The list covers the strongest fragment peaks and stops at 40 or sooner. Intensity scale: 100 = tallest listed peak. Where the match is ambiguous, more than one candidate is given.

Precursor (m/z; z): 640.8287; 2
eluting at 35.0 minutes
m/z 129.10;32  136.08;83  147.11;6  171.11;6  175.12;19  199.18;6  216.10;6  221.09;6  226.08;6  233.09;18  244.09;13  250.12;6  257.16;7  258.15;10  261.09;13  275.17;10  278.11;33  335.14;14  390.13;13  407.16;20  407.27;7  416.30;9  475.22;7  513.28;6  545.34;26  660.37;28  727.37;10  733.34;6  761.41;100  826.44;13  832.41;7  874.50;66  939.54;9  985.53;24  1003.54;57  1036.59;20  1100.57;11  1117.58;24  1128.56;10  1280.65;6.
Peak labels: Y immonium at 136.08, y1 at 175.12, internal NE-CO at 216.10, internal NE-H2O at 226.08, internal NE at 244.09, a2 at 250.12, b2-NH3 at 261.09, b2 at 278.11, b3-NH3 at 390.13, b3 at 407.16, y3 at 416.30, y4 at 545.34, y5 at 660.37, y6 at 761.41, y7 at 874.50, y8-H2O at 985.53, y8 at 1003.54, y9-NH3 at 1100.57, y9 at 1117.58, precursor at 1280.65
Best candidate: YNELTDELKR
ID confidence: almost certain
Alternatives: -
Modified residues: none
Matched intensity: 73%
Cleavages seen: 8 of 9
Precursor neutral mass: 1279.643 Da
Stretches of unproven order: L8-K9

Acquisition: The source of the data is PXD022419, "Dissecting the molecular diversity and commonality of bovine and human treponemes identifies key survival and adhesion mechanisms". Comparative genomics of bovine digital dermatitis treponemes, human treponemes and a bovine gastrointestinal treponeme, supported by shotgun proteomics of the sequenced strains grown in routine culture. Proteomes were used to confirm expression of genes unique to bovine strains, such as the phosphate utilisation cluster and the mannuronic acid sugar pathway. Conditions of this sample: organism: Treponema phagedenis; material: cell pellet. Proteolytic enzyme: trypsin. Note that the instrument was Q Exactive.